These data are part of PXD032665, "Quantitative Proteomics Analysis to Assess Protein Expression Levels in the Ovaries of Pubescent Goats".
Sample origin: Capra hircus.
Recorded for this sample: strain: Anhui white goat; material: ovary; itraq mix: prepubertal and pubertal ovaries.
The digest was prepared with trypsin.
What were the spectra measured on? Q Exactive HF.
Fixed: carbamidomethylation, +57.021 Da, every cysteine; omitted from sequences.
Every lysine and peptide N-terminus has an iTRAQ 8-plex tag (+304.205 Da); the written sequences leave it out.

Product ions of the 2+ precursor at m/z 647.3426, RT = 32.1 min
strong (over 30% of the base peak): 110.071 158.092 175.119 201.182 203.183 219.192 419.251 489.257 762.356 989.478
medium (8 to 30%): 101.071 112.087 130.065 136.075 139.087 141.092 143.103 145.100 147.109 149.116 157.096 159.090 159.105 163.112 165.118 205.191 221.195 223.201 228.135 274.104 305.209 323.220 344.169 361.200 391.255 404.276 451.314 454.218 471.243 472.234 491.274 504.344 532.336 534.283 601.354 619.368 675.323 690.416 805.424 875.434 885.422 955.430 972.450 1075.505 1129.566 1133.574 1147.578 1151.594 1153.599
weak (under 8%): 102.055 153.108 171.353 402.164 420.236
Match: NLSADQWR
Probability correct: 0.99
Mods: only the fixed ones
Theoretical neutral mass: 1292.6780 Da
Error: -5.7 ppm
Intensity explained: 41%
Backbone bonds with an ion: 7 of 7
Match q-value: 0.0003
Observed mass: 1292.671 Da
Order taken from the database: none
Annotation: y1 = 175.12; y2 = 361.20; y3 = 489.26; y5 = 675.32; y6 = 762.36; y7 = 875.43; b1 = 419.25; b2 = 532.34; b3 = 619.37; b4 = 690.42; b5 = 805.42; y1-NH3 = 158.09; y2-NH3 = 344.17; y3-H2O = 471.24; y3-NH3 = 472.23; b3-H2O = 601.35; a1 = 391.26; a2 = 504.34; internal-SAD = 274.10; internal-SADQ = 402.16; imm. Q = 101.07; imm. R-NH3 = 112.09; imm. W = 159.09